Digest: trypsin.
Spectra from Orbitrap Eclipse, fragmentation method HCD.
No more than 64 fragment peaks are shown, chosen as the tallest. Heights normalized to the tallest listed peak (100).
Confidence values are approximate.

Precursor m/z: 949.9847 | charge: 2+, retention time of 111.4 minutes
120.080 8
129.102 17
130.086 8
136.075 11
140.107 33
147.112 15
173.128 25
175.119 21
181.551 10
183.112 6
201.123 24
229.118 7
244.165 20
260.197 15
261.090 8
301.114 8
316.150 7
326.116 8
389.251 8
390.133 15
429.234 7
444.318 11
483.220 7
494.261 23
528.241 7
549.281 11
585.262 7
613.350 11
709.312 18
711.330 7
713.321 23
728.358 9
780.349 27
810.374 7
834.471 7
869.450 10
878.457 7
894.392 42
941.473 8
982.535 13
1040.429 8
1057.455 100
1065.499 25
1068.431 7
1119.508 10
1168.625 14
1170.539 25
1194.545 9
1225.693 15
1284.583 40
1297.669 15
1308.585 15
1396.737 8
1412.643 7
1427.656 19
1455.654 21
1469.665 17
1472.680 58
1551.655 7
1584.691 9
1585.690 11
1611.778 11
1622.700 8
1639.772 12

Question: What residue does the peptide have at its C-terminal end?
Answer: K = lysine.

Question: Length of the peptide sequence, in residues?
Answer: The peptide has 15 residues.

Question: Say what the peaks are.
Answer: 120.080 [immonium F], 129.102 [y1-18], 130.086 [y1-17], 136.075 [immonium Y], 147.112 [y1], 173.128 [a2], 183.112 [b2-18], 201.123 [b2], 260.197 [y2], 444.318 [y3], 834.471 [y6], 941.473 [parent-17^2], 1065.499 [b9], 1194.545 [b10], 1308.585 [b11], 1427.656 [a12], 1455.654 [b12], 1611.778 [a13], 1639.772 [b13]

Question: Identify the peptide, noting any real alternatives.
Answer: SIYGERFPDENFK[Propionyl]LK
ID confidence: 0.90

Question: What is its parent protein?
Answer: Peptidyl-prolyl cis-trans isomerase B (PPIB, P23284, Homo sapiens), residues 117 to 131.